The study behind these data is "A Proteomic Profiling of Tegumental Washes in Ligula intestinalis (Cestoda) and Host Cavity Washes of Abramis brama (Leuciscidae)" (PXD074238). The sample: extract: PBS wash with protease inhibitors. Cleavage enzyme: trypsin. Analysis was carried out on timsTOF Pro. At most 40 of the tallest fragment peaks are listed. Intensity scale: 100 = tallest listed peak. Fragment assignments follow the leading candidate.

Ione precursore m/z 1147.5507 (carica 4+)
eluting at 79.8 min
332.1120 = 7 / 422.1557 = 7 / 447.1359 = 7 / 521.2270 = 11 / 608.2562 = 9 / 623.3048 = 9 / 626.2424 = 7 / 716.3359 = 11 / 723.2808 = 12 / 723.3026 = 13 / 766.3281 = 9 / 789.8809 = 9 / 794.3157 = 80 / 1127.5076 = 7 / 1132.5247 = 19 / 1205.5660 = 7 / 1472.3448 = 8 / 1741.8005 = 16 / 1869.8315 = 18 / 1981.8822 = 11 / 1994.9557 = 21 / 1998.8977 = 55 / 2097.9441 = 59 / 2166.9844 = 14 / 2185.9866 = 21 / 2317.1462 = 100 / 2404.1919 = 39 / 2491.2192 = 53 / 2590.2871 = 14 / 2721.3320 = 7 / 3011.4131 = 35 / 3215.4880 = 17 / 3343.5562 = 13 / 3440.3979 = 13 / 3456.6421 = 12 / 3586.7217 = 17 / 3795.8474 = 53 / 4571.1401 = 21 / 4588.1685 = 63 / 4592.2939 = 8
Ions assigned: 521.2270 b4, 608.2562 b5 +S, 723.2808 b6 +D, 794.3157 b7 +A, 1132.5247 b10 +PLQ, 1998.8977 b17, 1981.8822 b17-NH3, 2166.9844 b19-H2O, 766.3281 a7, 422.1557 int YEE, 447.1359 int EDSD
Potential peptides:
1. IYEDSDAPLQLKGFYEEVSSPLLSEVNFHYPDNTVNSLTR (low)